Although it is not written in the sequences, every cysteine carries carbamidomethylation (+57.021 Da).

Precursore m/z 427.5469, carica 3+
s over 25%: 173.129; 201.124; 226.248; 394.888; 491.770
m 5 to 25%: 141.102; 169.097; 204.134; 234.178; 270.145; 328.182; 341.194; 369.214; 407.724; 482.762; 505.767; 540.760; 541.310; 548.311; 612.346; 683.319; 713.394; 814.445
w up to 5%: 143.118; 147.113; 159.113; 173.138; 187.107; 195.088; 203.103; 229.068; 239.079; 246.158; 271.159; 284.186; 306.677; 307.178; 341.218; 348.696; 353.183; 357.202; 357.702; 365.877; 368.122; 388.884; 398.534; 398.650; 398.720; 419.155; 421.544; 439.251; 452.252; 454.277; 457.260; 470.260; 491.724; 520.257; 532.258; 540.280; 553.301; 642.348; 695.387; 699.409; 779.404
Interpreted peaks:
147.11: y1
204.13: y2
341.19: y3
454.28: y4
541.31: y5
271.16: y5^2
612.35: y6
306.68: y6^2
713.39: y7
357.20: y7^2
814.45: y8
407.72: y8^2
457.26: y9^2
540.76: y10^2
398.53: y11^3
201.12: b2
368.12: b3
187.11: y2-17
695.39: y7-18
398.72: y8-18^2
491.77: y10-98^2
548.31: y11-98^2
270.15: b3-98
369.21: b4-98
470.26: b5-98
642.35: b7-98
173.13: a2
394.89: prec-98^3
421.54: prec-18^3
195.09: int. HG
203.10: int. TT
Best candidate: SLS[Phospho]VTTASLHGK, 0.99
Precursor mass error: +1.2 ppm
Intensity explained: 69%
Backbone bonds with an ion: 11 of 11
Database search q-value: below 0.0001
From protein: CBS domain-containing protein CBSCBSPB1 (CBSCBSPB1, Q9FMV3)
Taxon: Arabidopsis thaliana

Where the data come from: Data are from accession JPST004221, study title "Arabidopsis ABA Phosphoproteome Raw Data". Organism(s): Arabidopsis thaliana. Conditions of this sample: strain: Col-0; genotype: wild type; material: shoot; treatment: abscisic acid (ABA); dose: 50 µM; time: 90 min; extract: phosphopeptide enrichment (HAMMOC). Protein digestion was performed with trypsin. The peptide ions were fragmented by HCD; the mass spectrometer was Q Exactive.